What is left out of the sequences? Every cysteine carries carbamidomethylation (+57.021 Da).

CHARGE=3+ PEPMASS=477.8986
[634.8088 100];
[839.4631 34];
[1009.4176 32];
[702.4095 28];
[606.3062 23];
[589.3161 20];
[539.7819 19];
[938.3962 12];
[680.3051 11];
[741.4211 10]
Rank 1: YGDEQHLEEALK
Match probability: 90%
Theoretical neutral mass: 1430.6678 Da
Error: +4.3 ppm
Share of listed intensity explained: 78%
Precursor neutral mass: 1430.674 Da
Labelled peaks:
[634.8088 100] <y11^2+>;
[839.4631 34] <y7>;
[1009.4176 32] <none>;
[702.4095 28] <y6>;
[606.3062 23] <y10^2+>;
[589.3161 20] <y5>;
[539.7819 19] <y9-H2O^2+>;
[938.3962 12] <none>;
[680.3051 11] <none>;
[741.4211 10] <none>

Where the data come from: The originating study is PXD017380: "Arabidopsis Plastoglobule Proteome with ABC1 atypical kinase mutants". This one is from Arabidopsis thaliana. Experimental condition: strain: Col-0; time: 2.5 weeks growth; medium: soil, 16 hour photoperiod. Protease: trypsin. Acquired on Q Exactive.